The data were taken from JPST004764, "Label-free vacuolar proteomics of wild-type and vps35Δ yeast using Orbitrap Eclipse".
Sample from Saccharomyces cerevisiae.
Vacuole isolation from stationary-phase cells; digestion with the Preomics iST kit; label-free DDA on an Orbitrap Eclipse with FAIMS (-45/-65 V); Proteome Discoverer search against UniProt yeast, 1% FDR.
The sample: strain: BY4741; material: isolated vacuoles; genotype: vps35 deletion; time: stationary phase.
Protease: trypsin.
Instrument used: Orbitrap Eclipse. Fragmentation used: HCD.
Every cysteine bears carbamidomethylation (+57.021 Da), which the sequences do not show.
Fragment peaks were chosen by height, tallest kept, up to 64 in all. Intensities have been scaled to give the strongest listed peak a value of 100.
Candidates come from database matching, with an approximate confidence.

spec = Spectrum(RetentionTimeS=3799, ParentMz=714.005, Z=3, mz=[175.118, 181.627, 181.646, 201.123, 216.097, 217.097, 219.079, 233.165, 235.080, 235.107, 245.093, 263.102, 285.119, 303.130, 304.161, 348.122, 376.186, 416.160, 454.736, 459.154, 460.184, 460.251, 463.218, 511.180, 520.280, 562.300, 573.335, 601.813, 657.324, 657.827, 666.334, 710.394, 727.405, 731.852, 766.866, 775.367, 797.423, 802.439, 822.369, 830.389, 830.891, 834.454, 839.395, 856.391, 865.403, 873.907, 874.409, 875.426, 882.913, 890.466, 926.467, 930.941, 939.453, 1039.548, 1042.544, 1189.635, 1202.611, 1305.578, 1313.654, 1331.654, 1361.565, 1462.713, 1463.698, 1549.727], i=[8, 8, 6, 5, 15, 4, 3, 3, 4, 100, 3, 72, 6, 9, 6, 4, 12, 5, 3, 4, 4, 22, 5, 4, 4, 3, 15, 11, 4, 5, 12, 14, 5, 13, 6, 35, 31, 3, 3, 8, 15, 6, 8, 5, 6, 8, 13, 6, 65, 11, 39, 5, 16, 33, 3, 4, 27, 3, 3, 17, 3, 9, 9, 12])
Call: DFISQSMEYLESHLGVER
Match probability: 0.99
Monoisotopic mass: 2138.9943 Da | Share of listed intensity explained: 85% | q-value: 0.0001 | Neutral mass: 2138.993 Da
Ions assigned: 175.118 is y1, 201.123 is internal IS, 216.097 is internal SQ, 219.079 is internal SM, 235.107 is a2, 245.093 is b2-H2O, 263.102 is b2, 285.119 is internal SQS-H2O, 303.130 is internal SQS, 304.161 is y2, 348.122 is internal SME, 376.186 is b3, 454.736 is y8-H2O++, 460.251 is y4, 463.218 is b4, 511.180 is internal SMEY, 520.280 is y9++, 573.335 is y5, 601.813 is y10++, 657.324 is y11-H2O++, 657.827 is y11-H2O++ iso1, 666.334 is y11++, 710.394 is y6, 731.852 is y12++, 775.367 is y13++, 797.423 is y7, 830.389 is y14-H2O++, 830.891 is y14-NH3++, 839.395 is y14++, 873.907 is y15-H2O++, 874.409 is y15-H2O++ iso1, 882.913 is y15++, 926.467 is y8, 930.941 is y16-NH3++, 939.453 is y16++, 1039.548 is y9, 1202.611 is y10, 1313.654 is y11-H2O, 1331.654 is y11, 1549.727 is y13